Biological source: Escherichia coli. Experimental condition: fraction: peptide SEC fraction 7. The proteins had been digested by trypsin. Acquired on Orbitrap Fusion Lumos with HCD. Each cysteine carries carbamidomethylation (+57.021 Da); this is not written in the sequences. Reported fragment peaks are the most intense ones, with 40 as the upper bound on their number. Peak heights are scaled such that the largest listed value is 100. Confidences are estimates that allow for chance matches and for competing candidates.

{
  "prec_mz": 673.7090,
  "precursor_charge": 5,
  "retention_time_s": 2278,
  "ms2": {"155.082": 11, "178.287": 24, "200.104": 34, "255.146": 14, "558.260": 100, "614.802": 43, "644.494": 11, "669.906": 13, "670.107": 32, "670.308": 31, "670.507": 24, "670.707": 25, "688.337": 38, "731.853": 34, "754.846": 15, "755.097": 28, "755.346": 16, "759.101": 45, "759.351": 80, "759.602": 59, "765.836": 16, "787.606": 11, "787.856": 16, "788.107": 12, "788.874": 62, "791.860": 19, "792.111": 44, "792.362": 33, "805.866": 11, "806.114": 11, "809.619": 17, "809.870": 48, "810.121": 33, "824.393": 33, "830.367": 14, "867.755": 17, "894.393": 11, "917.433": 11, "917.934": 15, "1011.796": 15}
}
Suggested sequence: GAAM[Oxidation]GCSNPHPHGQIWANSFLPNEAEREDR - highly likely
PTMs: oxidation on M4
Formula: C141H210N46O47S2
Theoretical neutral mass: 3363.4898 Da
Mass error: +5.6 ppm
Share of listed intensity explained: 43%
Bond coverage: 8 of 29
Taxon: Escherichia coli
Order not shown by the fragments: G1-A3, M4-I15, P22-R30
Fragment matches: 558.260 is y9 2+, 788.874 is y13 2+, 614.802 is y10 2+, 688.337 is y11 2+, 731.853 is y12 2+, 200.104 is b3, 824.393 is y14 2+, 670.107 is p-H2O 5+, 670.308 is p-NH3 5+, 670.707 is p-NH3 5+ 13C2, 670.507 is p-NH3 5+ 13C, 917.934 is y15 2+ 13C, 917.433 is y15 2+